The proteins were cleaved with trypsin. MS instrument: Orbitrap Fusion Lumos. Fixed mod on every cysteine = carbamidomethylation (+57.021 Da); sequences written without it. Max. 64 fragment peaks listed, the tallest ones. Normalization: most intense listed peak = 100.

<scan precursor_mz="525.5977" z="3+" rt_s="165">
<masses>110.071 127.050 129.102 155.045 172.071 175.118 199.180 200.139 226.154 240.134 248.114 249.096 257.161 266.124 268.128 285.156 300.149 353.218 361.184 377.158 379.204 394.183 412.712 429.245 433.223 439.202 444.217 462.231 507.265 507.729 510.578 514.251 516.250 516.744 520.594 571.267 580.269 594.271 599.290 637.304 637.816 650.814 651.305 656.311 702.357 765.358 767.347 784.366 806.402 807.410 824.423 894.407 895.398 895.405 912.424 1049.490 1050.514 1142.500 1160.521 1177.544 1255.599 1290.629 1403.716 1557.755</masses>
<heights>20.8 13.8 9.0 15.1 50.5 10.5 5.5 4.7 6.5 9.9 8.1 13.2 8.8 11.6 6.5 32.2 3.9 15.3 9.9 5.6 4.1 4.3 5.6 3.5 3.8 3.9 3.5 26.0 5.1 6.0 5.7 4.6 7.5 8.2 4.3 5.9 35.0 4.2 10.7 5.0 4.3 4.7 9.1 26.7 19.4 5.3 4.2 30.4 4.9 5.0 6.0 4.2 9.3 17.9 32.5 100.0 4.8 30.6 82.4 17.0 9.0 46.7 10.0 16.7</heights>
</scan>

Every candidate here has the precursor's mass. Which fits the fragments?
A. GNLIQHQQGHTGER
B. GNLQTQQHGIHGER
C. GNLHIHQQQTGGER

A

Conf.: confident, 99%
Peak annotations:
y1: 175.118
y3: 361.184
y4: 462.231
y5: 599.290
y5++: 300.149
y6: 656.311
y7: 784.366
y8: 912.424
y9: 1049.490
y10: 1177.544
y11: 1290.629
y12: 1403.716
y12++: 702.357
b2: 172.071
b3: 285.156
y4-H2O: 444.217
y7-NH3: 767.347
y8-H2O: 894.407
y8-NH3: 895.398
y10-NH3: 1160.521
y10-H2O++: 580.269
y11-NH3++: 637.304
b2-NH3: 155.045
b3-NH3: 268.128
a3: 257.161
int. QH: 266.124
int. QHQ: 394.183
int. IQHQ: 507.265
imm. H: 110.071